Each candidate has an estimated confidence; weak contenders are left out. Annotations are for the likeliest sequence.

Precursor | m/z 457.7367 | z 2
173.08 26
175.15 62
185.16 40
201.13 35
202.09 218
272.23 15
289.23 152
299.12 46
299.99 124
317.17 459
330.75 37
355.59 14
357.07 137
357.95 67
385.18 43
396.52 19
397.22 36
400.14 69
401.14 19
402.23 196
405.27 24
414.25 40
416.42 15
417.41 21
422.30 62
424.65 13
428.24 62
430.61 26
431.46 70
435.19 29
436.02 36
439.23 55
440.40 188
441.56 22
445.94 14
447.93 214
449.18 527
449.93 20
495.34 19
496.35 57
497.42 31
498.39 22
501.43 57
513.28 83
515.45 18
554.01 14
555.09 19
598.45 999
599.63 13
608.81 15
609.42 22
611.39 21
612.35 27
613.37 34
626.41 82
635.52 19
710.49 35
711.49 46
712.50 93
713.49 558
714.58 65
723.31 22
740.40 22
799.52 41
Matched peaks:
| m/z | ion |
|---|---|
| 175.15 | y1 +R |
| 289.23 | y2 +N |
| 402.23 | y3 +L |
| 501.43 | y4 +V |
| 598.45 | y5 +P |
| 713.49 | y6 +D |
| 357.07 | y6 2+ |
| 202.09 | b2 +SN |
| 317.17 | b3 +D |
| 414.25 | b4 +P |
| 513.28 | b5 +V |
| 626.41 | b6 +L |
| 740.40 | b7 +N |
| 185.16 | b2-NH3 |
| 299.12 | b3-H2O |
| 397.22 | b4-NH3 |
| 496.35 | b5-NH3 |
| 609.42 | b6-NH3 |
| 723.31 | b7-NH3 |
| 712.50 | a7 |
| 299.99 | y5 2+ or b3-NH3 |
| 449.18 | p-H2O 2+ |
| 599.63 | y5 isotope |
| 714.58 | y6 isotope |
Interpretation: SNDPVLNR [confident, 99%]
Molecular formula: C37H63N13O14; Monoisotopic mass: 913.4617 Da; Explained intensity: 72%; Cleavages seen: 6 of 7; Measured neutral mass: 913.459 Da; Order not shown by the fragments: S1-N2

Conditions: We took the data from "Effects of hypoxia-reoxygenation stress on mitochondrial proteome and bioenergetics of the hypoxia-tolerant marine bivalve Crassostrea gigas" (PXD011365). The sample under study is from Magallana gigas. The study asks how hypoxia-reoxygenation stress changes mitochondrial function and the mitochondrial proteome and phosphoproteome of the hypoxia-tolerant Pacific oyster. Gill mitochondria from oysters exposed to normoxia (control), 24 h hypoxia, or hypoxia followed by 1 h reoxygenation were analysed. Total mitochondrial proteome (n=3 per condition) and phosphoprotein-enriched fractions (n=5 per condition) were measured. Proteins were digested with trypsin. Fragmentation used: CID. Expect fragment mass errors of up to 0.5 m/z.